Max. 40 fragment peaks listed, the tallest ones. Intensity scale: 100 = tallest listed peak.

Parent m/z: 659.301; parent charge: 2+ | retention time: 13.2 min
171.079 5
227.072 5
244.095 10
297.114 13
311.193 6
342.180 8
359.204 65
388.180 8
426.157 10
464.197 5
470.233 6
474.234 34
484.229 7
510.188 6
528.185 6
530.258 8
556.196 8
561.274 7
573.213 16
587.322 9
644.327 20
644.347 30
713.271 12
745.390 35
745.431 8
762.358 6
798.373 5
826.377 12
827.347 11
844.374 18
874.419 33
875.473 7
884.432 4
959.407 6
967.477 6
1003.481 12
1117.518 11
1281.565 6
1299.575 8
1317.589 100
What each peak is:
359.204,y3 +PSR
474.234,y4 +D
587.322,y5 +I
644.327,y6 +G
745.390,y7 +T
874.419,y8 +E
1003.481,y9 +E
1117.518,y10 +N
573.213,b5
844.374,b8 +TGI
959.407,b9 +D
342.180,y3-17
297.114,b3-18
426.157,b4-18
556.196,b5-17
713.271,b7-18
826.377,b8-18
827.347,b8-17
244.095,NE internal
Sequences that fit:
1) EANEETGIDPSR (99%)
Elemental formula: C52H84N16O24
Explained intensity: 58%
Cleavages seen: 8 of 11

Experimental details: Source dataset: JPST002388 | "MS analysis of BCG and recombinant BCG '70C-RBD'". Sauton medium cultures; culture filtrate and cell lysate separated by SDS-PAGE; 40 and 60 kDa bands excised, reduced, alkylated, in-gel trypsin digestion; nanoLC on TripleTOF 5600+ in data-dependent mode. Conditions of this sample: organism: Mycobacterium bovis BCG; medium: Sauton medium; extract: SDS-PAGE gel band, in-gel trypsin digest. Enzyme: trypsin. What were the spectra measured on? TripleTOF 5600.